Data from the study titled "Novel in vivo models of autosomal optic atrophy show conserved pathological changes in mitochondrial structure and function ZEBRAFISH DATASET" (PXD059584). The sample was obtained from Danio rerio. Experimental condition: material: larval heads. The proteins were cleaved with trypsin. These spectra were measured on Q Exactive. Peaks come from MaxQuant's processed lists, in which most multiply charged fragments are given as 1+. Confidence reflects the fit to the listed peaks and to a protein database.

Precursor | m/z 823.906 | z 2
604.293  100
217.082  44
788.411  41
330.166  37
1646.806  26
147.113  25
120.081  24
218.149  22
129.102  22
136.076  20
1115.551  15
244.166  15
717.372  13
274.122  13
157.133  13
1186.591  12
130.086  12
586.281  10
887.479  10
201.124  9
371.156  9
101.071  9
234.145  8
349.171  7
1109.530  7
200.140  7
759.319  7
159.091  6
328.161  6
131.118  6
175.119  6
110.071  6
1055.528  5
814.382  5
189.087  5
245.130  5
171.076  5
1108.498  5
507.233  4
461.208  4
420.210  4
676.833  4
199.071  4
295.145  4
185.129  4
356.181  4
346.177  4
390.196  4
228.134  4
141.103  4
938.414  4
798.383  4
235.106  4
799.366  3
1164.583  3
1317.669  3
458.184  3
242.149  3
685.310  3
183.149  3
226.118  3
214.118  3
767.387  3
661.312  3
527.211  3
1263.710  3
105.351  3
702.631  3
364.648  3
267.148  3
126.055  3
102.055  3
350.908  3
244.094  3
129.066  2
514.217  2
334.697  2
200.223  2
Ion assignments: 147.113 y1, 234.145 y2, 349.171 y3, 420.210 y4, 507.233 y5, 604.293 y6, 717.372 y7, 788.411 y8, 887.479 y9, 1115.551 y11, 1186.591 y12, 1317.669 y13, 217.082 b2, 330.166 b3, 461.208 b4, 129.102 y1-H2O, 130.086 y1-NH3, 586.281 y6-H2O, 199.071 b2-H2O, 189.087 a2, 1646.806 precursor, 157.133 AL-CO internal, 185.129 AL internal, 214.118 NV internal, 245.130 LM internal, 328.161 NNV internal, 371.156 PSAD internal, 458.184 PSADS internal, 102.055 Imm-E
Top candidate: SELMANNVALPSADSK
Confidence: very high, 99%
Mods: none
Chemical formula: C68H115N19O26S
Theoretical neutral mass: 1645.7981 Da
Share of listed intensity explained: 62%
Cleavages seen: 13 of 15
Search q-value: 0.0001
Protein match: Thymopoietin b (tmpob, Q503J3)
Species: Danio rerio
Observed mass: 1645.797 Da